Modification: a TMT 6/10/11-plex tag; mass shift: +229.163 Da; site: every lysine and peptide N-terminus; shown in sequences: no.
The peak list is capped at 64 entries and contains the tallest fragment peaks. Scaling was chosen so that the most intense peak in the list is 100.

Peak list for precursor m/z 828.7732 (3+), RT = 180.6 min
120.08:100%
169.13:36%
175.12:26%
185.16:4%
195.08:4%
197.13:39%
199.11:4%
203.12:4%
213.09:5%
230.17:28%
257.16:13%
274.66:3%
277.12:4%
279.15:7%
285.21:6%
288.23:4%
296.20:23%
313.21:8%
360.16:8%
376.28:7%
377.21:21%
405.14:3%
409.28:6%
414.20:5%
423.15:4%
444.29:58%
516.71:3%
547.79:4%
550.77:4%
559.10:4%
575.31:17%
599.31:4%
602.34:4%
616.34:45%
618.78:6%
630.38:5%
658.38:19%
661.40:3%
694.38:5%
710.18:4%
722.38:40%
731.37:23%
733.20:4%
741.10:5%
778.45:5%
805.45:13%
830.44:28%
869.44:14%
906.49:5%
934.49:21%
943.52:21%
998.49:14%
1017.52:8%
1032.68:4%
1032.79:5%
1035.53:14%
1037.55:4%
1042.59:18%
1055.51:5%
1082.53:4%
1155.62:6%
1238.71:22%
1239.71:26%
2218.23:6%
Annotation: y(1) (175.12) | y(4) (444.29) | y(6) (616.34) | y(7) (731.37) | y(8) (830.44) | y(9) (943.52) | y(10) (1042.59) | y(12) (1238.71) | b(1) (377.21) | b(3) (575.31) | b(4) (722.38) | b(5) (869.44) | b(6) (998.49) | y(2)-NH3 (257.16) | y(6)-NH3 (599.31) | b(4)-CH4SO (658.38) | b(5)-CH4SO (805.45) | b(6)-CH4SO (934.49) | b(7)-CH4SO (1035.53) | a(4) (694.38) | int. PV-CO (169.13) | int. PV (197.13) | int. PT (199.11) | int. FE (277.12) | int. PVV (296.20) | int. PVVL (409.28) | immonium F (120.08) | whole tag (230.17) | y(12)+i (1239.71)
Rank 1: M(+15.99)PTFFETFPVVLVDGDGIVR
Certainty: 99%
Chemical formula: C113[13C]4H179N24[15N]O32S | Calculated monoisotopic mass: 2483.2973 Da | Share of listed intensity explained: 80% | Backbone bonds with an ion: 13 of 19 | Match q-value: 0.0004 | Source protein: Photosystem II CP47 reaction center protein (psbB, P56777) | Location: 359-378 | Order not shown by the fragments: P2-T3, T7-F8, P9-V10, G15-D16, G17-V19

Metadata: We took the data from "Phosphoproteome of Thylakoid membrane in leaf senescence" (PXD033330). Sample origin: Arabidopsis thaliana. Experimental condition: material: leaf thylakoid membrane; extract: phosphopeptides (Fe3+-NTA IMAC enrichment); fraction: 03. Cleaved with trypsin. The measurements were made on Q Exactive.